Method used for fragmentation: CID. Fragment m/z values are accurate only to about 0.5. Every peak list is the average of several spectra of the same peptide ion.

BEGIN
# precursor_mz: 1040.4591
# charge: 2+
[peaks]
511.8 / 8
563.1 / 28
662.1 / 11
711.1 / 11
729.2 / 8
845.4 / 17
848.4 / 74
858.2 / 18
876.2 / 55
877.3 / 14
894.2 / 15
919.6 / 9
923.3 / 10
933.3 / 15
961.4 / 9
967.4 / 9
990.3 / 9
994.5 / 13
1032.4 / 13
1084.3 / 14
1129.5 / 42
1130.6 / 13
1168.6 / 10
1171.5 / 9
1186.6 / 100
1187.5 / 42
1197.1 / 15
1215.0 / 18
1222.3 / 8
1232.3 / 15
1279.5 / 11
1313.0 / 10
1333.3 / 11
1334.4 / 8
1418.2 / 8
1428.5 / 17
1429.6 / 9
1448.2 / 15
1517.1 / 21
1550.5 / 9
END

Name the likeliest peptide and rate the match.
#1 ELGDDCNFGPALGEVGEAMR, probability 0.99

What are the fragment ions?
y5 (563.1), y6 (662.1), y8 (848.4), y9 (961.4), y10 (1032.4), y11 (1129.5), y12 (1186.6), y13 (1333.3), y15 (1550.5), y18++ (919.6), b8 (894.2), b12 (1232.3), b7-H2O (729.2), b8-H2O (876.2), b9-H2O (933.3), a9 (923.3), y11 isotope (1130.6), y12 isotope (1187.5), y13 isotope (1334.4)